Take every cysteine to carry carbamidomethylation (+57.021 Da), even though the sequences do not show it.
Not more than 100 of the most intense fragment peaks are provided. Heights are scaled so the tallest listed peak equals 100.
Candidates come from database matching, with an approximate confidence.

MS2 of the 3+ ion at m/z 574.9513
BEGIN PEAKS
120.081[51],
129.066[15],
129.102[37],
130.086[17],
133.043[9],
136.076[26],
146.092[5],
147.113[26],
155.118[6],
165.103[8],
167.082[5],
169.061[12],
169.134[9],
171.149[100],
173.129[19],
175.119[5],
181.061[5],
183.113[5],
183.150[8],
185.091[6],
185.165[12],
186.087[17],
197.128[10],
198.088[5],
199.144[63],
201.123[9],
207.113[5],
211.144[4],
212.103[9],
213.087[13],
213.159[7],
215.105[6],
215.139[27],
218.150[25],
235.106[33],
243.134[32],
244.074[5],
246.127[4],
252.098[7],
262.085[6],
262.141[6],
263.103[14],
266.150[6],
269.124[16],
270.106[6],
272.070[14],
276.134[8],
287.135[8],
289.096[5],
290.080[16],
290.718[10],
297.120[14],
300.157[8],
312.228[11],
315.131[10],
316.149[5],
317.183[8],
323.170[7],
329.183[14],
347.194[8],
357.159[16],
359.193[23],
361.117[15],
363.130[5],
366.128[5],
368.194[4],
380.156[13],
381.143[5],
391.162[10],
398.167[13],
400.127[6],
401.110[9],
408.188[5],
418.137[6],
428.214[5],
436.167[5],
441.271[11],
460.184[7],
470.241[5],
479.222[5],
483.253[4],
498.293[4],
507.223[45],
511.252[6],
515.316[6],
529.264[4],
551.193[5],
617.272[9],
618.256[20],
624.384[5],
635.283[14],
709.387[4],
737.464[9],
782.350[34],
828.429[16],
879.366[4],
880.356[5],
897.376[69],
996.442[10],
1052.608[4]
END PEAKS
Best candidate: VVIEGQTVDFQCEAK [almost certain]
Mods: only the fixed ones
Theoretical neutral mass: 1721.8294 Da
Backbone bonds with an ion: 12 of 14
Protein match: Peroxidasin homolog (PXDN, Q92626)
Location: 443-457
Species: Homo sapiens
Measured neutral mass: 1721.832 Da
What each peak is: 147.113 y1+, 218.150 y2+, 347.194 y3+, 507.223 y4+, 635.283 y5+, 782.350 y6+, 897.376 y7+, 996.442 y8+, 199.144 b2+, 312.228 b3+, 441.271 b4+, 498.293 b5+, 129.102 y1-H2O+, 130.086 y1-NH3+, 201.123 y2-NH3+, 329.183 y3-H2O+, 617.272 y5-H2O+, 618.256 y5-NH3+, 879.366 y7-H2O+, 880.356 y7-NH3+, 709.387 b7-H2O+, 171.149 a2+, 185.165 internal VI-CO, 186.087 internal GQ, 213.159 internal VI, 215.105 internal VD, 215.139 internal IE-CO, 235.106 internal DF-CO, 243.134 internal IE, 262.085 internal CE-CO, 263.103 internal DF, 269.124 internal GQT-H2O, 272.070 internal CE-H2O, 276.134 internal FQ, 287.135 internal GQT, 289.096 internal QC, 290.080 internal CE, 297.120 internal EGQ-H2O, 300.157 internal IEG, 315.131 internal EGQ, 316.149 internal TVD, 361.117 internal CEA, 391.162 internal DFQ, 400.127 internal QCE-H2O, 418.137 internal QCE, 428.214 internal IEGQ, 436.167 internal FQC, 551.193 internal DFQC, 120.081 Imm-F, 133.043 Imm-C(cam)

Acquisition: Biological source: Homo sapiens. Extracellular vesicles isolated from the culture of Merkel cell carcinoma cell lines; proteins digested and analysed by LC-MS/MS on a Q Exactive. Recorded for this sample: health: Merkel cell carcinoma; material: extracellular vesicles (exosomes) from cell culture; strain: MCC13. Protease: trypsin. Fragmentation by HCD.